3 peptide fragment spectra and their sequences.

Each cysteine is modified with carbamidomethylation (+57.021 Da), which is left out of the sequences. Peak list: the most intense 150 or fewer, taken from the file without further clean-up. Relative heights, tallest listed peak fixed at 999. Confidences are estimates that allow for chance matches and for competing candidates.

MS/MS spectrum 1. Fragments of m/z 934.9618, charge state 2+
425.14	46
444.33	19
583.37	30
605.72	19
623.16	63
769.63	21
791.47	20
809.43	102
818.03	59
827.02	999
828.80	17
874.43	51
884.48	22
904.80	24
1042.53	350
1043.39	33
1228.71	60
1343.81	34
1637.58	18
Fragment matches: 444.33 -> y4, 874.43 -> y8, 1042.53 -> y10 +PA, 1228.71 -> y11 +W, 1343.81 -> y12 +D, 1637.58 -> b15, 818.03 -> y15-H2O 2+, 623.16 -> b6-H2O, 809.43 -> b7-H2O, 827.02 -> y15 2+ or b7, 1043.39 -> y10 isotope
Proposed peptides:
1. ESPPDDWPAPAYVLVGR 90%
Mods: none
Elemental formula: C86H125N21O26
Matched intensity: 90%
Taxon: Oryza sativa
Precursor neutral mass: 1867.909 Da

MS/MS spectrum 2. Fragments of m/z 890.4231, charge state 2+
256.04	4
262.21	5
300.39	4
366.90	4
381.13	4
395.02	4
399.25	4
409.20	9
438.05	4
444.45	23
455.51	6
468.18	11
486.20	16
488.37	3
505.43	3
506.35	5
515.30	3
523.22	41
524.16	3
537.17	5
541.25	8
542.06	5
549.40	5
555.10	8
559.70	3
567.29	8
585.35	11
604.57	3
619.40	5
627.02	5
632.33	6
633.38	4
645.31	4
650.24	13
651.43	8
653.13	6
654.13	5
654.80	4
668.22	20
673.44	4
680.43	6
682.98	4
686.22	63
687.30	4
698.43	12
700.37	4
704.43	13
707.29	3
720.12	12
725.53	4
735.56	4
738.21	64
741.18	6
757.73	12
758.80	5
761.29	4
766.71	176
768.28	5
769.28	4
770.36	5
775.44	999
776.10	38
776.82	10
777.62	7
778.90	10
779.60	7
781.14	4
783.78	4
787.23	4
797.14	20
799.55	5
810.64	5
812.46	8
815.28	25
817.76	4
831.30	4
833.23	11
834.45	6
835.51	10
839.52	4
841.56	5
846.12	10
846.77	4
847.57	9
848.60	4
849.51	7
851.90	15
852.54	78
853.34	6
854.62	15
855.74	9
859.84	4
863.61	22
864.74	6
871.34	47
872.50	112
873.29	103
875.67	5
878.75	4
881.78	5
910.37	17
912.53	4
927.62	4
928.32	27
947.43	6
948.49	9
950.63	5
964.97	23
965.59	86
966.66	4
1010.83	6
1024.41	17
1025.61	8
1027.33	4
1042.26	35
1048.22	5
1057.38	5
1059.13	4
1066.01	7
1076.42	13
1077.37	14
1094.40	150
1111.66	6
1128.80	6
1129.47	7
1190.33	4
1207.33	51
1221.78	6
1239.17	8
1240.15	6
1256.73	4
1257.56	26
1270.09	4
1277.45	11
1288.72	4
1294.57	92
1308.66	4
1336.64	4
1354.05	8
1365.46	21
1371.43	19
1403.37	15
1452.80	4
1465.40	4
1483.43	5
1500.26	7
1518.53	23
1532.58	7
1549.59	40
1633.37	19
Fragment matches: 523.22 -> y4, 738.21 -> y6 +SQ, 965.59 -> y8 +LN, 1094.40 -> y9 +E, 1207.33 -> y10 +I, 1294.57 -> y11 +S, 1365.46 -> y12 +A, 1549.59 -> y14 +PS, 775.44 -> y14 2+, 686.22 -> b7, 815.28 -> b8 +E, 928.32 -> b9 +L, 1042.26 -> b10 +N, 1257.56 -> b12 +SQ, 1518.53 -> b14 +NF, 668.22 -> b7-H2O, 797.14 -> b8-H2O, 766.71 -> y14-H2O 2+ or y14-NH3 2+, 524.16 -> y4 isotope, 687.30 -> b7 isotope, 966.66 -> y8 isotope
Proposed peptides:
1. TEPSASIELNSQNFDK 99%
Mods: none
Elemental formula: C75H118N20O30
Matched intensity: 61%
Taxon: Oryza sativa
Precursor neutral mass: 1778.832 Da

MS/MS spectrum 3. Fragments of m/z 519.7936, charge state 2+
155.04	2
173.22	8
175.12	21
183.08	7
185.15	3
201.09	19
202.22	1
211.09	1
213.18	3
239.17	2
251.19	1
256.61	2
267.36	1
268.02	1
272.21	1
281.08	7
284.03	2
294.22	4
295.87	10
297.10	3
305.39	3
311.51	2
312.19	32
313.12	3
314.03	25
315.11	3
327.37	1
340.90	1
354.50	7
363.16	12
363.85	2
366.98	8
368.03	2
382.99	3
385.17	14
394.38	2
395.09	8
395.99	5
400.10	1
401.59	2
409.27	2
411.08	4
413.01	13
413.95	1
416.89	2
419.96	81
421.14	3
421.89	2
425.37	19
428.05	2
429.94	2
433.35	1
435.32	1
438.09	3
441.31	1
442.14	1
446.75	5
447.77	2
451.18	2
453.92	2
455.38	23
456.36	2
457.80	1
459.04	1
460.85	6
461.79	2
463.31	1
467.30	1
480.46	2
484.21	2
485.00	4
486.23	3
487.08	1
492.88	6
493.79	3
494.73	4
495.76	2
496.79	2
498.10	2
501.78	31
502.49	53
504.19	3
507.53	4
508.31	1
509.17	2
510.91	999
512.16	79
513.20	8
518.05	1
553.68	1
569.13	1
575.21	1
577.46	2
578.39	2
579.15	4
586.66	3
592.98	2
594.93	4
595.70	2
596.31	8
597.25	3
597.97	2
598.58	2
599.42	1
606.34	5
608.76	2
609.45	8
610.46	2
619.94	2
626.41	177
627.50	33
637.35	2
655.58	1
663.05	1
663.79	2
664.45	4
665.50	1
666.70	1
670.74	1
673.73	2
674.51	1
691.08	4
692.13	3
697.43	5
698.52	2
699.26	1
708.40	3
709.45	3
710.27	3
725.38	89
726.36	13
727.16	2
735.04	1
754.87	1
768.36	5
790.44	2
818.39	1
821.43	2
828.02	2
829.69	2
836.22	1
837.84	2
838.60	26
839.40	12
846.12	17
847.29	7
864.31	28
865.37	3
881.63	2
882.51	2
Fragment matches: 175.12 -> y1 +R, 312.19 -> y2 +H, 512.16 -> y4 +SL, 626.41 -> y5 +N, 725.38 -> y6 +V, 838.60 -> y7 +L, 419.96 -> y7 2+, 455.38 -> y8 2+ +A, 314.03 -> b3 +EAL, 864.31 -> b8, 510.91 -> prec-H2O 2+, 513.20 -> y4 isotope, 627.50 -> y5 isotope, 726.36 -> y6 isotope, 839.40 -> y7 isotope, 865.37 -> b8 isotope
Proposed peptides:
1. EALVNSLHR 99%
Mods: none
Elemental formula: C44H75N15O14
Matched intensity: 76%
Precursor neutral mass: 1037.573 Da

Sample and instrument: The sample originates from Oryza sativa. The digesting enzyme was trypsin. Instrument used: LTQ Orbitrap. Fragment tolerance: 0.5 m/z.